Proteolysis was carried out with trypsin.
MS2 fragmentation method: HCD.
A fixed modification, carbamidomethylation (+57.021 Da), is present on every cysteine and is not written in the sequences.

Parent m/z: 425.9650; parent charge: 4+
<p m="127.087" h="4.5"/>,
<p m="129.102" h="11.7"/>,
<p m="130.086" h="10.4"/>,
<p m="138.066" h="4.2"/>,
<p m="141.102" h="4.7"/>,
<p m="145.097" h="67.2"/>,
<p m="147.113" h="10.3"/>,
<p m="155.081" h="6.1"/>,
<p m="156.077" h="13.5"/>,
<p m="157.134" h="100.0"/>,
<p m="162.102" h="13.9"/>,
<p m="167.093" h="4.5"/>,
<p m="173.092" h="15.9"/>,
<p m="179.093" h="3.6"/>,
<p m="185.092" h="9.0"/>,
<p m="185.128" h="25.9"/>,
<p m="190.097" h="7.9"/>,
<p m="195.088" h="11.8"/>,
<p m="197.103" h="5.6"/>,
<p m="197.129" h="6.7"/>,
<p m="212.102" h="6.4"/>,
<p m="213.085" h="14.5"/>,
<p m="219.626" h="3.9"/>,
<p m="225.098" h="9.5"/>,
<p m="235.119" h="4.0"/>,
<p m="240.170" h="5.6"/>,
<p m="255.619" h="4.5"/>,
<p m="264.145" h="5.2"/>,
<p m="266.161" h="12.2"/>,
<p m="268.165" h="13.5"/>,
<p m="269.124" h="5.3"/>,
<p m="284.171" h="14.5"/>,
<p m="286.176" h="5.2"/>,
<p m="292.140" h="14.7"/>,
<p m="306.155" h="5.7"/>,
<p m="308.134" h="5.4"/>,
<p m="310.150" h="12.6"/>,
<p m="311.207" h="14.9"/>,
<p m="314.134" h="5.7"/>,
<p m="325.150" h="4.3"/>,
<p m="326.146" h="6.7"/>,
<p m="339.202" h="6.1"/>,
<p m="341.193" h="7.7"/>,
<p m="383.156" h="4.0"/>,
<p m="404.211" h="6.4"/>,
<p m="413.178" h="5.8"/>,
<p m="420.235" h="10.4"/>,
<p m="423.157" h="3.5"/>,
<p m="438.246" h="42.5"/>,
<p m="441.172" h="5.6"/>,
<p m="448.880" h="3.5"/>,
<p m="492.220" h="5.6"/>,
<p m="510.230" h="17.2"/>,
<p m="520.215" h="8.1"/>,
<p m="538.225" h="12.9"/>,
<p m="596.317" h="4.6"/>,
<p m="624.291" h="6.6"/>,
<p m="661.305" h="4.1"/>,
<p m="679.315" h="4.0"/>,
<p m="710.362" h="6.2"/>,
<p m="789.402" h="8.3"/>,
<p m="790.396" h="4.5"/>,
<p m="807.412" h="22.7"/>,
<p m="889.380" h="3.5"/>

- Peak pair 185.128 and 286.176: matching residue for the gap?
  The gap is 101.048, which matches threonine (T), residue mass 101.048.

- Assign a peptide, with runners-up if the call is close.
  {"ALTAPDTSHPNGTPGHK": 0.99}

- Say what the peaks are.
  int(PG-CO) = 127.09 | y1-H2O = 129.10 | y1-NH3 = 130.09 | int(TA-CO) = 145.10 | y1 = 147.11 | int(PG) = 155.08 | a2 = 157.13 | int(GH-CO) = 167.09 | int(TA) = 173.09 | int(PD-CO) = 185.09 | b2 = 185.13 | int(GH) = 195.09 | int(SH-CO) = 197.10 | int(PN) = 212.10 | int(PD) = 213.09 | y4++ = 219.63 | int(SH) = 225.10 | int(HP) = 235.12 | y2-H2O = 266.16 | b3-H2O = 268.17 | int(PNG) = 269.12 | y2 = 284.17 | b3 = 286.18 | int(PGH) = 292.14 | int(TSH-H2O) = 308.13 | int(PDT) = 314.13 | int(TSH) = 326.15 | b4-H2O = 339.20 | y3 = 341.19 | y8++ = 404.21 | y4-H2O = 420.24 | y4 = 438.25 | int(DTSH) = 441.17 | y13+++ = 448.88 | int(PDTSH) = 538.23 | y6 = 596.32 | y12++ = 624.29 | y7 = 710.36 | y8-H2O = 789.40 | y8 = 807.41

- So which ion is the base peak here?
  m/z 157.134 corresponds to a2, i.e. the first 2 residues (AL), charge 1+, minus CO.

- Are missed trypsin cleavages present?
  It has none.